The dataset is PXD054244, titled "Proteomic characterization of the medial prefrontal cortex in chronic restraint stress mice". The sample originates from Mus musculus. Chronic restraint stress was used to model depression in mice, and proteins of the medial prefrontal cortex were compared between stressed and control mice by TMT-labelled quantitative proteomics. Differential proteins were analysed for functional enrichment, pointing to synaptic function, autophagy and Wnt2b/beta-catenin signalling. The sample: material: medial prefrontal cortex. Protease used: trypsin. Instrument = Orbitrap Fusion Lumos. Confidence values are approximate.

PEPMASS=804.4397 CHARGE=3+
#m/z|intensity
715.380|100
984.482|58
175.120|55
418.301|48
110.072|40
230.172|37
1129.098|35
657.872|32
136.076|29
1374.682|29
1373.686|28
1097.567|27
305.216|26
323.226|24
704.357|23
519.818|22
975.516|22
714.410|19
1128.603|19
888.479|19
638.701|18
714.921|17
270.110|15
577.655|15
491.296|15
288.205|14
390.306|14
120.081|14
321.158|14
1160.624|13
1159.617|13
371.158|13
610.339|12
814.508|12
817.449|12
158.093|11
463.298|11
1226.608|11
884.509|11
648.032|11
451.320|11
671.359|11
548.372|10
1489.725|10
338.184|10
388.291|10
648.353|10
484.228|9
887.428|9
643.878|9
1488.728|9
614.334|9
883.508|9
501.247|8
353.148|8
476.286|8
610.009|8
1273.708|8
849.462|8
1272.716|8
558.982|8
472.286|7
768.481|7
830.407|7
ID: [+304.2071]-WK[+304.2071]DFELPGDTLYYR
Confidence: near certain, 99%
Modifications: a TMTpro tag on the N-terminus and a TMTpro tag on K2
Formula: C102[13C]14H169N21[15N]4O30
From protein: Zinc finger ZZ-type and EF-hand domain-containing protein 1 (Zzef1, Q5SSH7)
Organism: Mus musculus
Measured neutral mass: 2410.297 Da
Residues the ladder does not order: K2-D3
Peaks accounted for: y5 (715.380) | y8 (984.482) | y1 (175.120) | b5^2 (657.872) | imm(Y) (136.076) | y11 isotope (1374.682) | y11 (1373.686) | y9 (1097.567) | whole tag (305.216) | b3^2 (519.818) | b6^2 (714.410) | int. PGD (270.110) | b1 (491.296) | imm(F) (120.081) | y2-17 (321.158) | int. PGDT (371.158) | y1-17 (158.093) | a1 (463.298) | y10 (1226.608) | y2 (338.184) | y7 (887.428) | y4 (614.334) | y3 (501.247) | y6 (830.407)